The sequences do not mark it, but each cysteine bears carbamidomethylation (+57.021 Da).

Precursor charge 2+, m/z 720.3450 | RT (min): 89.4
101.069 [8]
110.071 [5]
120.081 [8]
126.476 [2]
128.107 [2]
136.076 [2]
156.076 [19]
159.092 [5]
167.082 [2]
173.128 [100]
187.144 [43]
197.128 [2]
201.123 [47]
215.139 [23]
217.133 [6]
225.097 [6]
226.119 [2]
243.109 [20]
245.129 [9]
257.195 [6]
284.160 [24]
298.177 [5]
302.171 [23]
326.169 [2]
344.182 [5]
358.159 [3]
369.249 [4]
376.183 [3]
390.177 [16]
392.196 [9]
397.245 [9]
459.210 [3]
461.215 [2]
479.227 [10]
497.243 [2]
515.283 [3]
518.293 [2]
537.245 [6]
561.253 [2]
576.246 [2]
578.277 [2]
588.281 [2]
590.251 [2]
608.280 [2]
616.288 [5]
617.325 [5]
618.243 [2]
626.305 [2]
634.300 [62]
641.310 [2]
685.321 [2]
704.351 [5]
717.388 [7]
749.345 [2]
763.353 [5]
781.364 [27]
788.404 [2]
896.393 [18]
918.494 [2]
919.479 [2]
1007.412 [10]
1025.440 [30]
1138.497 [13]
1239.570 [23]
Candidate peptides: {"TVTLEDFPFFSH": "99%"}
PTMs: none; Elemental formula: C69H94N14O20; Error: -1.0 ppm; Explained intensity: 83%; Backbone bonds with an ion: 10 of 11; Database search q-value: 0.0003; Organism: Sordaria macrospora; Neutral mass: 1438.675 Da; Cleavage: one end was not made by the enzyme; Stretches of unproven order: T1-V2
Annotation:
- y1, 156.076
- y2, 243.109
- y3, 390.177
- y4, 537.245
- y5, 634.300
- y6, 781.364
- y7, 896.393
- y8, 1025.440
- y10, 1239.570
- b2, 201.123
- b3, 302.171
- y2-H2O, 225.097
- y5-H2O, 616.288
- y6-H2O, 763.353
- b3-H2O, 284.160
- b4-H2O, 397.245
- b6-H2O, 641.310
- a2, 173.128
- internal TL-CO, 187.144
- internal TL-H2O, 197.128
- internal TL, 215.139
- internal FP-CO, 217.133
- internal FP, 245.129
- internal TLE-H2O, 326.169
- internal TLE, 344.182
- internal LED, 358.159
- internal FPF, 392.196
- internal TLED, 459.210
- internal PFFS, 479.227
- Imm-H, 110.071
- Imm-F, 120.081

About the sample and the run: Organism of origin: Sordaria macrospora. Protease: trypsin.